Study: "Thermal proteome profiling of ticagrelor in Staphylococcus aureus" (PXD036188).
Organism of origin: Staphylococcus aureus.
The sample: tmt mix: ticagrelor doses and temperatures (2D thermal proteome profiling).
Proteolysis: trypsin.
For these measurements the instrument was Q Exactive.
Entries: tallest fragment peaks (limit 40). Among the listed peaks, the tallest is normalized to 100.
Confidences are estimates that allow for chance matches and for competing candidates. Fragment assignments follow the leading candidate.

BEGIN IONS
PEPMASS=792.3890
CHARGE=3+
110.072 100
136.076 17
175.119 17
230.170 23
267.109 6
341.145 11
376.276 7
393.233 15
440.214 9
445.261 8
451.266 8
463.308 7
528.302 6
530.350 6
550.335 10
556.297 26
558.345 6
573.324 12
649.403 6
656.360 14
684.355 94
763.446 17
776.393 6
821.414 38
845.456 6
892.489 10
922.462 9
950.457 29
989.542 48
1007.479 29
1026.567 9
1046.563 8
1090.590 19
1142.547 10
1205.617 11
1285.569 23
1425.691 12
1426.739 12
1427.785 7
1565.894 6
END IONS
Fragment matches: 110.072 -> imm H; 136.076 -> imm Y; 175.119 -> y1; 230.170 -> whole tag; 267.109 -> internal HE; 341.145 -> internal PEN; 393.233 -> b1; 440.214 -> internal PENV; 451.266 -> y3; 528.302 -> a2; 550.335 -> y4; 556.297 -> b2; 649.403 -> y5; 656.360 -> a3; 684.355 -> b3; 763.446 -> y6; 821.414 -> b4; 892.489 -> y7; 922.462 -> a5; 950.457 -> b5; 989.542 -> y8; 1007.479 -> b6; 1090.590 -> y9; 1205.617 -> y10; 1285.569 -> b8; 1425.691 -> y12
Proposed peptides:
1. (tmt)-YYQHEGYDTPENVVYIR | 99%
Molecular formula: C106[13C]4H156N25[15N]O33 | Calculated monoisotopic mass: 2374.1433 Da | Precursor error: +0.8 ppm | Bond coverage: 15 of 16 | Precursor neutral mass: 2374.145 Da | Stretches of unproven order: Y15-I16